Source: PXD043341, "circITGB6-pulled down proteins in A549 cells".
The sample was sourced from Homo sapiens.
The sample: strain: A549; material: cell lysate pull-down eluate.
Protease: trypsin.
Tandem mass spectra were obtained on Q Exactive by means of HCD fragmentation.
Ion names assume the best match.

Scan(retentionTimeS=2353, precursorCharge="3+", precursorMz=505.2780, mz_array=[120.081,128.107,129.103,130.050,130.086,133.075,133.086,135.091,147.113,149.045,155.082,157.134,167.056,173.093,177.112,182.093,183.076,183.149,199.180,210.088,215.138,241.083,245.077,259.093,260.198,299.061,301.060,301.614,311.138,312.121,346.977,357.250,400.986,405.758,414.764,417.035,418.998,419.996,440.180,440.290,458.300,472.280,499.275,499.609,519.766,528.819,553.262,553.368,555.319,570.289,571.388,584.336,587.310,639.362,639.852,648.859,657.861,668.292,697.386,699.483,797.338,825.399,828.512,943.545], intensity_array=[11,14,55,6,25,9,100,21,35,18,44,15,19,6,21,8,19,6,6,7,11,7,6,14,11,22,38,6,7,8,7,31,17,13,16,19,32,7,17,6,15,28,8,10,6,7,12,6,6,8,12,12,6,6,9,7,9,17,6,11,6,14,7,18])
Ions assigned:
y1-H2O 129.103
y1-NH3 130.086
y1 147.113
b2-H2O 182.093
b2-NH3 183.076
internal-LT 215.138
internal-EE-H2O 241.083
internal-N(deam)E 245.077
internal-EE 259.093
y2 260.198
b3-H2O 311.138
b3-NH3 312.121
y3 357.250
y7-H2O 2+ 405.758
y7 2+ 414.764
b4-H2O 440.180
y4-H2O 440.290
y4 458.300
y8 2+ 472.280
p-H2O 3+ 499.275
p-NH3 3+ 499.609
b9-H2O 2+ 519.766
y9 2+ 528.819
b5-H2O 553.262
y5-H2O 553.368
b10-H2O 2+ 570.289
y5 571.388
y10-H2O 2+ 584.336
y11-H2O 2+ 648.859
y11 2+ 657.861
b6-H2O 668.292
y6 699.483
b7-H2O 797.338
y7 828.512
y8 943.545
Sequence: QAEELN(deam)EKLTPLK 99%
Formula: C66H112N16O24
Cleavages seen: 10 of 12
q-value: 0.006
Protein: ATP-dependent DNA helicase Q1 (RECQL, P46063)
Protein positions: 502-514
Measured neutral mass: 1512.812 Da
Order not shown by the fragments: Q1-A2